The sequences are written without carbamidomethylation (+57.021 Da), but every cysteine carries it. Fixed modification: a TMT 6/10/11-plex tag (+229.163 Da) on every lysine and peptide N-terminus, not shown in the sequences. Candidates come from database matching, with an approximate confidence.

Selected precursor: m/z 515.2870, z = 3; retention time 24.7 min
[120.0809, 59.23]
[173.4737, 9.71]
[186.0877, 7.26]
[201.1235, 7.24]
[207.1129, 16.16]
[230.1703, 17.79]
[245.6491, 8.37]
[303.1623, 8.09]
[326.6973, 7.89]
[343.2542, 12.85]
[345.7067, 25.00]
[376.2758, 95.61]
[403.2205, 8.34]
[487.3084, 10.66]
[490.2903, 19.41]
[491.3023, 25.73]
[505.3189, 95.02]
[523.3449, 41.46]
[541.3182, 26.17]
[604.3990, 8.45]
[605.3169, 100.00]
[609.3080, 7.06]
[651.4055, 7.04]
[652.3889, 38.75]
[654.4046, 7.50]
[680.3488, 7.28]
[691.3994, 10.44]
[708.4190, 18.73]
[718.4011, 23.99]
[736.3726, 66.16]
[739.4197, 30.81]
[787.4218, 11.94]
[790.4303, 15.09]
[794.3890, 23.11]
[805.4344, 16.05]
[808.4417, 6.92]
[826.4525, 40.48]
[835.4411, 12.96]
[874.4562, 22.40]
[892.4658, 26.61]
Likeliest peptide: IM(ox)DISSFEK (prob. 0.99)
PTMs: oxidation on M2; Calculated mass: 1542.8369 Da; Error: +1.5 ppm; Intensity explained: 67%; Protein: Large ribosomal subunit protein eL22 (CHLRE_07g357850v5, A8JI94); Residues: 33-41; Residues the ladder does not order: none
Peaks accounted for: immonium F 120.0809, int. IS 201.1235, intact tag 230.1703, y3++ 326.6973, b1 343.2542, y1 376.2758, y2-H2O 487.3084, b2 490.2903, y2 505.3189, b3-CH4SO 541.3182, b3 605.3169, y3 652.3889, b4-CH4SO 654.4046, b4 718.4011, y4 739.4197, b5-H2O 787.4218, b5 805.4344, y5-H2O 808.4417, y5 826.4525, b6-H2O 874.4562, b6 892.4658

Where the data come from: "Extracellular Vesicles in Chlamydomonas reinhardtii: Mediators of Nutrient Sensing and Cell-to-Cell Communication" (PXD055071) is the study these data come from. The analysed material came from Chlamydomonas reinhardtii. Cells grown in TAP or nitrogen-free TAP under continuous light at 25 °C; extracellular vesicles isolated from culture medium and proteins analysed by LC-MS/MS on an Orbitrap Fusion. Sample conditions: material: extracellular vesicles from culture medium. Digestion enzyme: trypsin. Data were collected with HCD fragmentation on Orbitrap Fusion.